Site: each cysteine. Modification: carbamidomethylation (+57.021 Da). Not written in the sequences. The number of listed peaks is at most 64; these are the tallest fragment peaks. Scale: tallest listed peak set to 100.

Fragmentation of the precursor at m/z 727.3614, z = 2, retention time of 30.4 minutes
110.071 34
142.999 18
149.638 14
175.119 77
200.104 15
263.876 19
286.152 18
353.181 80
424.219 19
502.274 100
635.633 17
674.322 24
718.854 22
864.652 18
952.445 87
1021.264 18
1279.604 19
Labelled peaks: y(4) (502.274), b(9) (952.445), b(3) (353.181), y(1) (175.119), y(6) (674.322), p-NH3 2+ (718.854), b(4) (424.219), b(12) (1279.604), y(2)-NH3 (286.152), int(QA) (200.104)
Rank 1: [Gln->pyro-Glu]-QLQAAERGDAQQR (high, 90%)
PTMs: cyclisation to pyroglutamate on the N-terminus; Calculated monoisotopic mass: 1452.7070 Da; Error: +0.9 ppm; Share of listed intensity explained: 77%; Cleavages seen: 5 of 12; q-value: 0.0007; From protein: Laminin subunit alpha-4 (LAMA4, Q16363); Protein positions: 718-730; Observed mass: 1452.708 Da; Order not shown by the fragments: Q1-Q3, A5-R7, G8-D9, A10-Q12

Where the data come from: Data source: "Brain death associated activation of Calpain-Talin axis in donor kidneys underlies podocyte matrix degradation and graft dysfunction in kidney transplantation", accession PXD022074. Species of origin: Homo sapiens. Conditions of this sample: run type: fraction series; material: kidney cortex biopsy, pooled; fraction: gel slice 05. Peptides were generated by digestion with trypsin. For these measurements the instrument was Q Exactive HF.